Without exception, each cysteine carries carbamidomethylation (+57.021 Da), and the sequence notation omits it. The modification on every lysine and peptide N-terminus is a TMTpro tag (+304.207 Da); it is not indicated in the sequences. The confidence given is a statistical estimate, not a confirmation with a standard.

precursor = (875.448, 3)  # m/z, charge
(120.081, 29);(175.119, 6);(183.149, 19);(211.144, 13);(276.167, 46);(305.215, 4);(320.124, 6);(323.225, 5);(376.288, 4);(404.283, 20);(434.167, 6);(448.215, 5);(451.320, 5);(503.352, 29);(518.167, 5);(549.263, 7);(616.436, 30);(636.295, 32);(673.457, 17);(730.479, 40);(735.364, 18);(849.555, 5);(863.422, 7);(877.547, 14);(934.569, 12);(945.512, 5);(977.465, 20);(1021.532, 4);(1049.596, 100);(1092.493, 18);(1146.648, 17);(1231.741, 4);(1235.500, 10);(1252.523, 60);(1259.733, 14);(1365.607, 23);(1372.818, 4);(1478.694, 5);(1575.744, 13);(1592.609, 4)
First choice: VVIGGFGDPLICDNQVSTGDTR
Match confidence: 0.99
Molecular formula: C106[13C]7H183N29[15N]2O38S; Intensity explained: 96%; Backbone bonds with an ion: 20 of 21; Precursor neutral mass: 2623.322 Da
Marked peaks:
120.081	immonium F
175.119	y1
183.149	int. PL-CO
211.144	int. PL
276.167	y2
305.215	cleaved tag
320.124	int. FGD
376.288	a1
404.283	b1
448.215	y4
503.352	b2
518.167	int. CDNQ
549.263	y5
616.436	b3
636.295	y6
673.457	b4
730.479	b5
735.364	y7
849.555	a6
863.422	y8
877.547	b6
934.569	b7
977.465	y9
1049.596	b8
1092.493	y10
1146.648	b9
1231.741	a10
1235.500	y11-NH3
1252.523	y11
1259.733	b10
1365.607	y12
1372.818	b11
1478.694	y13
1575.744	y14

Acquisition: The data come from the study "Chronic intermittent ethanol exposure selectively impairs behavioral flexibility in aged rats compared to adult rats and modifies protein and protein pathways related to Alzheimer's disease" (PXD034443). The origin of the sample is Rattus norvegicus. The sample: material: hippocampus; time: aged (70 weeks old at start); tmt mix: ethanol gavage and water gavage rats; fraction: 4. Enzyme: trypsin. Which instrument? Q Exactive HF.